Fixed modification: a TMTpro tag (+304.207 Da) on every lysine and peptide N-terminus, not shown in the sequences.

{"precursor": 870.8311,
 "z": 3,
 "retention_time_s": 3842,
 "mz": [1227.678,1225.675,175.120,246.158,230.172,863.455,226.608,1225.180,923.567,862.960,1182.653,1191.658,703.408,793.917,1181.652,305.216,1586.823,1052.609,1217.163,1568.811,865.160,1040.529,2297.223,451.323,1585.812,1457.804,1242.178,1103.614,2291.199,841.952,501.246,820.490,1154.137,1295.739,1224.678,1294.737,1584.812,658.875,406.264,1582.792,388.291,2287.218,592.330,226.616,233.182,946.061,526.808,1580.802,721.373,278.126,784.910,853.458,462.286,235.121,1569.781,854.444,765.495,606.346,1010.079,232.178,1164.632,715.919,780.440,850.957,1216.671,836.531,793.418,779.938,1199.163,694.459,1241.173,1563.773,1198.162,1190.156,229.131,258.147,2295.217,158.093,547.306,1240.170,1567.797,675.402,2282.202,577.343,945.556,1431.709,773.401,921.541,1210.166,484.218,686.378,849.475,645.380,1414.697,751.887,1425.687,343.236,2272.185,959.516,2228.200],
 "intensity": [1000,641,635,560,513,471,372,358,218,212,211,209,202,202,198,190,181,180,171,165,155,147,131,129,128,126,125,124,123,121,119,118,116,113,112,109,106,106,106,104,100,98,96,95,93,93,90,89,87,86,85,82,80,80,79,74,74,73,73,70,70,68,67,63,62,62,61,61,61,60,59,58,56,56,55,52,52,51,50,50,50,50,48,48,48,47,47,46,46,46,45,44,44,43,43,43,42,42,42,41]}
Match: TGEEKYIEESAASKR
Probability: 0.99
PTMs: only the fixed ones
Precursor error: +8.9 ppm
Intensity explained: 26%
Bonds covered: 12 of 14
Source protein: Mitochondrial proton/calcium exchanger protein (Letm1, Q9Z2I0)
Observed mass: 2609.471 Da
Residues the ladder does not order: G2-E3, S13-K14
Matched peaks:
y1: 175.12
y6: 923.57
y8 isotope: 1182.65
y8: 1181.65
tag ion: 305.22
y7: 1052.61
precursor-NH3 3+: 865.16
y10: 1457.80
y9 isotope: 1295.74
y9: 1294.74
b6 2+: 658.88
b1: 406.26
b3: 592.33
y11 2+ isotope: 946.06
y7 2+: 526.81
b4: 721.37
y6 2+: 462.29
y4: 765.50
y12 2+: 1010.08
y8-NH3: 1164.63
b8 2+ isotope: 780.44
y5: 836.53
b8 2+: 779.94
y3: 694.46
y1-NH3: 158.09
b5 2+: 577.34
y11 2+: 945.56
b14-NH3 2+: 1210.17

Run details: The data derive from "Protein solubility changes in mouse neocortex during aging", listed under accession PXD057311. The origin of the sample is Mus musculus. Sample conditions: run type: fraction series; material: neocortex; fraction: basic pH fraction 64. Digestion of the proteins employed trypsin. Mass spectrometer Orbitrap Exploris 480, fragmentation HCD.